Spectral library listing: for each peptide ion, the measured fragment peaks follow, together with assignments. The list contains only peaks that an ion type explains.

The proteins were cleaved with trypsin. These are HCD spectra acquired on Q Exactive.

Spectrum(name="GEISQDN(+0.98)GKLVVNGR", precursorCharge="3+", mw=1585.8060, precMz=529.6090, msms=[(159.076,66,"a2"),(173.128,9,"int(IS-CO)"),(175.119,16,"y1"),(186.123,15,"int(GK)"),(187.071,60,"b2"),(198.087,5,"int(SQ-H2O)"),(201.123,13,"int(IS)"),(216.098,29,"int(SQ)"),(232.140,10,"y2"),(244.093,5,"int(QD)"),(272.160,5,"a3"),(300.156,7,"b3"),(329.156,5,"y3-NH3"),(331.124,12,"int(SQD)"),(346.183,30,"y3"),(421.764,11,"y8^2"),(445.251,65,"y4"),(446.151,6,"int(SQDN(+0.98))"),(479.277,20,"y9^2"),(536.791,18,"y10^2"),(544.320,63,"y5"),(591.814,15,"y11-H2O^2"),(592.310,19,"y11-NH3^2"),(600.821,11,"y11^2"),(635.330,13,"y12-H2O^2"),(644.336,100,"y12^2"),(657.404,67,"y6"),(691.872,5,"y13-H2O^2"),(692.369,6,"y13-NH3^2"),(700.877,29,"y13^2"),(785.496,8,"y7"),(842.520,32,"y8"),(957.545,18,"y9"),(1072.574,33,"y10")])
Chance of being right: 0.99

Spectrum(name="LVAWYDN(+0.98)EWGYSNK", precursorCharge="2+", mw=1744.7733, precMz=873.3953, msms=[(129.102,16,"y1-H2O"),(136.076,32,"Y immonium"),(147.113,6,"y1"),(159.091,70,"W immonium"),(185.165,100,"a2"),(213.159,99,"b2"),(230.128,33,"int(AW-CO)"),(244.128,5,"y2-NH3"),(258.123,44,"int(AW)"),(261.155,13,"y2"),(279.097,5,"int(YD)"),(284.196,40,"b3"),(322.155,12,"int(WY-CO)"),(331.160,5,"y3-NH3"),(348.187,32,"y3"),(350.150,5,"int(WY)"),(357.192,5,"int(VAW)"),(421.186,8,"int(AWY)"),(442.281,12,"a4"),(465.176,5,"int(WYD)"),(470.275,7,"b4"),(511.251,15,"y4"),(568.272,39,"y5"),(754.350,40,"y6"),(865.380,6,"y7-H2O"),(883.393,26,"y7"),(998.422,33,"y8"),(1113.449,40,"y9"),(1258.495,4,"y10-H2O"),(1259.504,4,"y10-H2O 13C"),(1276.513,53,"y10"),(1462.593,13,"y11"),(1533.632,18,"y12")])
Chance of being right: 0.99

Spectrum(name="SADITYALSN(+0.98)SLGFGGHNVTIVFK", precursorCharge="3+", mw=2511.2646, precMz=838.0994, msms=[(197.128,11,"y3^2"),(274.103,100,"b3"),(294.181,45,"y2"),(312.155,14,"int(DIT-H2O)"),(330.165,22,"int(DIT)"),(336.155,25,"int(TYA)"),(359.192,18,"a4"),(387.187,11,"b4"),(393.249,24,"y3"),(470.224,11,"b5-H2O"),(488.236,10,"b5"),(506.334,8,"y4"),(607.381,12,"y5"),(633.288,7,"b6-H2O"),(638.346,10,"y12^2"),(738.404,12,"y14^2"),(738.904,13,"y14^2 13C"),(795.916,13,"y15^2"),(820.492,7,"y7"),(895.976,9,"y17^2"),(896.476,12,"y17^2 13C"),(931.491,8,"y18^2"),(931.994,10,"y18^2 13C"),(1071.593,20,"y10"),(1218.666,26,"y11"),(1275.685,20,"y12"),(1388.771,8,"y13"),(1590.832,6,"y15"),(1677.857,9,"y16")])
Chance of being right: 0.98

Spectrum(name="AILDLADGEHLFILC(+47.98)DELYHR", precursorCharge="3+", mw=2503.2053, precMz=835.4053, msms=[(175.119,37,"y1"),(185.128,50,"b2"),(201.123,11,"int(LD-CO)"),(229.118,14,"int(LD)"),(251.150,5,"int(HL)"),(295.151,4,"y2-NH3"),(298.212,6,"b3"),(300.155,12,"int(DLA)"),(312.177,69,"y2"),(324.130,6,"int(GEH)"),(342.202,10,"int(ILD)"),(413.239,15,"b4"),(416.701,4,"y6^2"),(437.214,5,"int(GEHL)"),(439.157,5,"int(DGEH)"),(475.241,100,"y3"),(588.325,36,"y4"),(699.360,5,"y5-H2O"),(717.367,26,"y5"),(832.393,27,"y6"),(896.919,5,"y14^2"),(983.387,24,"y7"),(1096.471,16,"y8"),(1209.555,9,"y9"),(1356.623,10,"y10"),(1469.710,4,"y11")])
Chance of being right: 0.90